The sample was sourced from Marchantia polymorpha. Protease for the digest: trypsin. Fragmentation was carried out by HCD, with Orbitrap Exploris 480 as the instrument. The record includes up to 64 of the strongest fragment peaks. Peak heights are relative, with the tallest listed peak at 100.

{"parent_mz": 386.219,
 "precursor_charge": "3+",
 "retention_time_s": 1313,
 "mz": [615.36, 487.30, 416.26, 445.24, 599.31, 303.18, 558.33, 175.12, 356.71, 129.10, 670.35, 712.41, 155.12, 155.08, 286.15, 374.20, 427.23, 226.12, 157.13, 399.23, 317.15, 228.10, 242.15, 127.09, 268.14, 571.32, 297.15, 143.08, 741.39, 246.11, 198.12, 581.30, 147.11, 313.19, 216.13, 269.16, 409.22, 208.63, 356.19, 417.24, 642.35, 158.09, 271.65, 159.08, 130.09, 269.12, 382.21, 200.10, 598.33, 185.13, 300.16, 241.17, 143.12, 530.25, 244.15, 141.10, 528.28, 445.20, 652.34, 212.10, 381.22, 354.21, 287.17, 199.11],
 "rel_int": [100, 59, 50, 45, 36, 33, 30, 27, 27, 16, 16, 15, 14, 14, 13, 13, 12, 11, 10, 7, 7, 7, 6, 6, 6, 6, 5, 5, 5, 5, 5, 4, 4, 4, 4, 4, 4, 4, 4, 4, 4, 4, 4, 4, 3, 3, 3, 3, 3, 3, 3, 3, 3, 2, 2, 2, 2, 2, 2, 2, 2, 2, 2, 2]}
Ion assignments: 175.12 -> y1 +R | 303.18 -> y2 +Q | 416.26 -> y3 +L | 208.63 -> y3++ | 487.30 -> y4 +A | 244.15 -> y4++ | 558.33 -> y5 +A | 615.36 -> y6 +G | 712.41 -> y7 +P | 356.71 -> y7++ | 216.13 -> b2 +KS | 374.20 -> b4 +SA | 445.24 -> b5 +A | 271.65 -> b6++ +P | 599.31 -> b7 +G | 300.16 -> b7++ | 670.35 -> b8 +A | 741.39 -> b9 +A | 158.09 -> y1-NH3 | 286.15 -> y2-NH3 | 399.23 -> y3-NH3 | 598.33 -> y6-NH3 | 198.12 -> b2-H2O | 199.11 -> b2-NH3 | 143.08 -> b3-H2O++ | 356.19 -> b4-H2O | 427.23 -> b5-H2O | 581.30 -> b7-H2O | 652.34 -> b8-H2O | 417.24 -> a5 | 571.32 -> a7 | 642.35 -> a8 | 127.09 -> PG-CO internal | 155.08 -> PG internal | 157.13 -> AL-CO internal | 159.08 -> SA internal | 185.13 -> AL internal | 200.10 -> GAA internal | 226.12 -> APG internal | 228.10 -> SSA-H2O internal | 242.15 -> LQ internal | 246.11 -> SSA internal | 297.15 -> AAPG internal | 313.19 -> ALQ internal | 317.15 -> SSAA internal
Match: KSSAAPGAALQR (98%)
Monoisotopic mass: 1155.6360 Da | Share of listed intensity explained: 89% | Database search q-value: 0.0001 | Protein's organism: Marchantia polymorpha | Precursor neutral mass: 1155.635 Da | Order taken from the database: K1-S2, S3-A4